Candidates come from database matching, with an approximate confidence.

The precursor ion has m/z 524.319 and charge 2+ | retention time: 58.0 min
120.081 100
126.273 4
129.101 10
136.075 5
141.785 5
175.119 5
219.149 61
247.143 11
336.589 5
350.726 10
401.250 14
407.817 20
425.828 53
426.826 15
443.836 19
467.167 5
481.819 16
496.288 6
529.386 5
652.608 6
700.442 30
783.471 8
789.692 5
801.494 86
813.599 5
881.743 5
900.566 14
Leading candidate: FVTGNKILR
Est. probability: 99%
PTMs: none
Calculated monoisotopic mass: 1046.6237 Da
Share of listed intensity explained: 65%
Bond coverage: 5 of 8
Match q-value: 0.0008
Organism: Homo sapiens
Precursor neutral mass: 1046.623 Da
What each peak is: imm. F 120.081; y1 175.119; a2 219.149; b2 247.143; y6++ 350.726; y7++ 401.250; y4 529.386; y6 700.442; y7-H2O 783.471; y7 801.494; y8 900.566

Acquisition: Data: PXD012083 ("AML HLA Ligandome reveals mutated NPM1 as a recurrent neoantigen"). The sample was sourced from Homo sapiens. Experimental condition: material: peripheral blood mononuclear cells; clinical group: acute myeloid leukemia; extract: HLA-bound peptides (immunoprecipitation). A protease was not used on the sample before the peptides were measured. The spectra were recorded with HCD fragmentation.